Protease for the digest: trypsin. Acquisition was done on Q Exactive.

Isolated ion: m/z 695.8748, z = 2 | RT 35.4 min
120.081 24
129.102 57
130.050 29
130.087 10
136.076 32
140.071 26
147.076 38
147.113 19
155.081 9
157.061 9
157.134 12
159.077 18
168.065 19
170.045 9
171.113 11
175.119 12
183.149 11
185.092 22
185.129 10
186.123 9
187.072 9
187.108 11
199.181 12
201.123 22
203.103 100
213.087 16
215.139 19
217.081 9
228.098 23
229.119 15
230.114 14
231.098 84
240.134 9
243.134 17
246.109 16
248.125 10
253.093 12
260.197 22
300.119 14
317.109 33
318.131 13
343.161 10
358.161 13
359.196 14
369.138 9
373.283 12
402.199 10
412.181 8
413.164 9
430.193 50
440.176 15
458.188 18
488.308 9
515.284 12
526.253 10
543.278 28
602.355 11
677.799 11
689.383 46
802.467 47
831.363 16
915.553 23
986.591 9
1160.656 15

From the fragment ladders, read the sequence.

Precursor m/z 695.8748 at 2+ works out to 1389.735 Da neutral mass.

The y series goes from the C-terminus, and its starting value is water plus a proton (19.018):
y1 147.113: +128.095 = K
y2 260.197: +113.084 = L/I
y3 373.283: +113.086 = L/I
y4 488.308: +115.025 = D
y5 602.355: +114.047 = N
y6 689.383: +87.028 = S
y7 802.467: +113.084 = L/I
y8 915.553: +113.086 = L/I
y9 986.591: +71.038 = A
y11 1160.656: +174.065 = perhaps A + C, or S + S (order unknown)
The gap from the last y ion to the whole peptide (MH+) is 230.09, which corresponds to perhaps E + T (order unknown)

The b ladder begins at 1.007 (a proton) and is read from the N-terminus:
b2 231.098: +230.091 = perhaps E + T, or M + V (order unknown)
b3 318.131: +87.033 = S

The complement of y 986.591 lies 87.03 from b 318.131: S

Together the steps give [230.091 Da]SSALLSNDLLK, with each open stretch written as its mass. Read L as L or I.

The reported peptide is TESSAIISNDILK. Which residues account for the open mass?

TE weighs 230.090, for the gap of 230.091.
The peptide's calculated mass is 1389.735 Da.

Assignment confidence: almost certain
Peak assignments:
y1-H2O: 129.102
y1-NH3: 130.087
y1: 147.113
a2: 203.103
b2-H2O: 213.087
internal SSA-H2O: 228.098
b2: 231.098
internal SSA: 246.109
y2: 260.197
b3-H2O: 300.119
internal SND: 317.109
b3: 318.131
internal NDI: 343.161
internal SSAI: 359.196
y3: 373.283
internal ISND: 430.193
b5-H2O: 458.188
y4: 488.308
y5: 602.355
y6: 689.383
y7: 802.467
y8: 915.553
y9: 986.591
y11: 1160.656